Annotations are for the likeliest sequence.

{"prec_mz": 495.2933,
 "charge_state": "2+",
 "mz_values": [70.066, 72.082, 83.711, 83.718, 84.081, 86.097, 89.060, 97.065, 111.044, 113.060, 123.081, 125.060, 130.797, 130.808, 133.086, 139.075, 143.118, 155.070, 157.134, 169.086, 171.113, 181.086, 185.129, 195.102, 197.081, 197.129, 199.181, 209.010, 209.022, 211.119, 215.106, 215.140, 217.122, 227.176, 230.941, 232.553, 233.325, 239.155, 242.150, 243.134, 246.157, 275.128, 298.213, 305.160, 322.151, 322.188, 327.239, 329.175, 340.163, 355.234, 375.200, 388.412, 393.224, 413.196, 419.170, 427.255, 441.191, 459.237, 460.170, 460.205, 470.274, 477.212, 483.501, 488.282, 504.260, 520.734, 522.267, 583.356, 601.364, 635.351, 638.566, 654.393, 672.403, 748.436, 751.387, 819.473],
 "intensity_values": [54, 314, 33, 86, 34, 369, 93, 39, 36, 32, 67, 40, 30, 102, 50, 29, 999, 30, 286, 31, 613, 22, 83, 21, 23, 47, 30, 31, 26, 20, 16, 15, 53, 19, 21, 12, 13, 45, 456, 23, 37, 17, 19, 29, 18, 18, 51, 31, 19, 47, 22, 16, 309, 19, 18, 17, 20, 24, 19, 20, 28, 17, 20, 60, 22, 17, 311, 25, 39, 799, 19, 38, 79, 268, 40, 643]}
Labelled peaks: 322.188 = y2 +RF | 393.224 = y3 +A | 522.267 = y4 +E | 635.351 = y5 +L | 748.436 = y6 +I | 819.473 = y7 +A | 171.113 = b2 +AV | 242.150 = b3 +A | 355.234 = b4 +I | 305.160 = y2-17 | 504.260 = y4-18 | 143.118 = a2 | 327.239 = a4 | 157.134 = internal-AI-28 | 185.129 = internal-AI | 199.181 = internal-IL-28 | 215.140 = internal-LE-28 | 227.176 = internal-IL | 243.134 = internal-LE | 298.213 = internal-AIL | 427.255 = internal-AILE | 470.274 = internal-LEAR | 72.082 = imm V | 86.097 = imm L/I
Possible identities:
1. AVAILEARF (very high, 99%)
Theoretical neutral mass: 988.5706 Da | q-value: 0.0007 | From protein: Lysine-specific demethylase 4A (KDM4A, O75164) | Order taken from the database: A1-V2, R8-F9

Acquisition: Sample source (organism): Homo sapiens. Sample conditions: material: leukemic blasts; clinical group: acute myeloid leukemia; extract: MHC class I peptides. The peptides went into the measurement without being digested by a protease. Recorded on Q Exactive HF.